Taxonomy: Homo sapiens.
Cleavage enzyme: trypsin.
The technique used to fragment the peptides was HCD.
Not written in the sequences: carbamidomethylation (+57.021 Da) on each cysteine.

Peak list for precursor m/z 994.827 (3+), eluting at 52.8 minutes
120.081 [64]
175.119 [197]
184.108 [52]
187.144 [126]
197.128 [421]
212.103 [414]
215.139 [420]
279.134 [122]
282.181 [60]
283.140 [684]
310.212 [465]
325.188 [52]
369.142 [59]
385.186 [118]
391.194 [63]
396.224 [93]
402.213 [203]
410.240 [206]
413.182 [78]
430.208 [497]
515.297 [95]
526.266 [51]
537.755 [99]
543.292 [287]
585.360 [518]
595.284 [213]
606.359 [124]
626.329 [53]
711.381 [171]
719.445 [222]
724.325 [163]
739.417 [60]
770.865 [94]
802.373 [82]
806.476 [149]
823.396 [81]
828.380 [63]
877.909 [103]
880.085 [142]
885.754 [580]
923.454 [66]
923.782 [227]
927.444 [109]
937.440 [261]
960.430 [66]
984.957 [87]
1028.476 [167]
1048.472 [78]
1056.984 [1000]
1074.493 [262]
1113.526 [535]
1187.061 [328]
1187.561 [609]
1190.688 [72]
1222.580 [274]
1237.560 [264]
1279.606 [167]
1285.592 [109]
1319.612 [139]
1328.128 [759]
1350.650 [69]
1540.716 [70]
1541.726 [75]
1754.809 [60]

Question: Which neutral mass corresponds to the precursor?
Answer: Using (m/z − 1.00728) × 3, the mass is 2981.459 Da.

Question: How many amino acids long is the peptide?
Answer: It contains 26 residues.

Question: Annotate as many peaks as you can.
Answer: {"imm(F)": 120.081, "y1": 175.119, "int PN-CO": 184.108, "a2": 187.144, "b2-H2O": 197.128, "int PN": 212.103, "b2": 215.139, "int PNA": 283.140, "b3-H2O": 310.212, "int IPN": 325.188, "y3": 391.194, "int IPNA": 396.224, "int PNAF": 430.208, "y9 2+": 537.755, "int PNAFI": 543.292, "y5": 595.284, "y6": 724.325, "b7-H2O": 739.417, "y12 2+": 770.865, "y7": 823.396, "y13 2+": 828.380, "y14 2+": 877.909, "y23 3+": 885.754, "y24 3+": 923.454, "y15 2+": 927.444, "y8": 937.440, "y16 2+": 984.957, "y17 2+": 1028.476, "y18-NH3 2+": 1048.472, "y18 2+": 1056.984, "y9": 1074.493, "y19 2+": 1113.526, "y20 2+": 1187.061, "y20 2+ isotope": 1187.561, "y21 2+": 1222.580, "y10": 1237.560, "y22 2+": 1279.606, "y23-NH3 2+": 1319.612, "y23 2+": 1328.128, "y11": 1350.650, "y12": 1540.716, "y12 isotope": 1541.726, "y14": 1754.809}

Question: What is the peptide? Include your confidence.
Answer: ITIPNAFIGSDVVDW(kyn)LYHNVEGFTDR
Match confidence: 90%
Alternatives: none close